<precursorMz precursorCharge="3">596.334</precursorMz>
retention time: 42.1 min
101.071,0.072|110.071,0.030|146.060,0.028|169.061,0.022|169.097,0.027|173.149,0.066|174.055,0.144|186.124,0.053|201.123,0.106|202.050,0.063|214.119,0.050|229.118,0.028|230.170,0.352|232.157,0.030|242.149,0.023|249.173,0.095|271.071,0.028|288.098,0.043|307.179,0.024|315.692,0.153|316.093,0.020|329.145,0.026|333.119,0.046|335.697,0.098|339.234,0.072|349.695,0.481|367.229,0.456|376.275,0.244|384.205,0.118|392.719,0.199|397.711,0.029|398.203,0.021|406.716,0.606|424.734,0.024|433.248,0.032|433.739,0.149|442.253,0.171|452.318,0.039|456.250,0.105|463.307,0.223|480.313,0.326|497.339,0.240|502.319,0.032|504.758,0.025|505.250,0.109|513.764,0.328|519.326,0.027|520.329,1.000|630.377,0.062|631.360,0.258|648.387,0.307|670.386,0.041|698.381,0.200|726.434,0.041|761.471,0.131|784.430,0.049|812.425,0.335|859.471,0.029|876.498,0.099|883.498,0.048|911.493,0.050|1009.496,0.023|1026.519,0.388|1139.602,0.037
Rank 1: (+229.16)-HLW(+31.99)NVDLQGSK(+229.16) 0.90
Formula: C74[13C]8H129N19[15N]2O23 | Calculated monoisotopic mass: 1785.9779 Da | Intensity explained: 81% | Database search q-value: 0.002 | Taxon: Rattus norvegicus | Neutral mass: 1785.980 Da | Residues the ladder does not order: none
Annotation: 520.33 [y3], 406.72 [b4++], 349.70 [b3++], 367.23 [b1], 1026.52 [b6], 230.17 [whole tag], 812.43 [b4], 513.76 [b6++], 480.31 [b2], 648.39 [y4], 631.36 [y4-NH3], 376.28 [y1], 463.31 [y2], 698.38 [b3], 315.69 [y4-H2O++], 761.47 [y5], 505.25 [b6-NH3++], 201.12 [int DL-CO], 456.25 [b5++], 876.50 [y6], 101.07 [immonium Q], 339.23 [a1], 630.38 [y4-H2O], 186.12 [int NV-CO], 214.12 [int NV], 911.49 [b5], 784.43 [a4], 883.50 [a5], 333.12 [int W(+31.99)N], 670.39 [a3], 452.32 [a2], 1139.60 [b7], 502.32 [y3-H2O], 232.16 [y2++], 110.07 [immonium H], 859.47 [y6-NH3], 397.71 [b4-H2O++], 229.12 [int DL], 329.15 [int NVD], 504.76 [b6-H2O++], 1009.50 [b6-NH3], 242.15 [int LQ], 398.20 [b4-NH3++]

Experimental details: The sample was prepared from Rattus norvegicus. Protein cleavage by trypsin. Spectra were recorded on Q Exactive using HCD fragmentation.